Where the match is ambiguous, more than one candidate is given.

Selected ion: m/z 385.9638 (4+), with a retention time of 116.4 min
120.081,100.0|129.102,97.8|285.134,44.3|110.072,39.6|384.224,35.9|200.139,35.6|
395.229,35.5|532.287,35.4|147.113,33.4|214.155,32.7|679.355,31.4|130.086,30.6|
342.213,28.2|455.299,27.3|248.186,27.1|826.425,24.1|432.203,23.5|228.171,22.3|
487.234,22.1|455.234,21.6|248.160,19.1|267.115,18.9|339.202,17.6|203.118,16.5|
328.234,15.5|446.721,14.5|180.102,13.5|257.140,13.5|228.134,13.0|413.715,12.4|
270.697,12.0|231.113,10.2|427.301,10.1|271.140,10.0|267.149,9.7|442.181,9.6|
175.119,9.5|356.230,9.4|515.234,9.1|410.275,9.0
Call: VKNILM(ox)FFHFTK
Match confidence: 99%
Mods: oxidation on M6
Calculated mass: 1539.8272 Da
Matched intensity: 74%
Bonds covered: 10 of 11
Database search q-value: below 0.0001
Protein match: UDP-glucuronosyltransferase 3A1 (Ugt3a1, Q3UP75)
Location: 201-212
Neutral mass: 1539.826 Da
Identified fragments:
110.072: imm H
120.081: imm F
129.102: y1-H2O
130.086: y1-NH3
147.113: y1
200.139: internal NI-CO
228.134: internal NI
228.171: b2
248.160: y2
257.140: internal FH-CO
285.134: internal FH
342.213: b3
356.230: internal KNI
395.229: y3
413.715: y6²⁺
427.301: a4
432.203: internal FFH
442.181: internal M(ox)FF
455.234: y7-CH4SO²⁺
455.299: b4
487.234: y7²⁺
532.287: y4
679.355: y5
826.425: y6

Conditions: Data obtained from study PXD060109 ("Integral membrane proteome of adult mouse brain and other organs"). Species sampled: Mus musculus. Recorded for this sample: genotype: wild type; material: kidney; extract: integral membrane fraction (carbonate-extracted); time: adult. The peptides come from proteins digested with trypsin.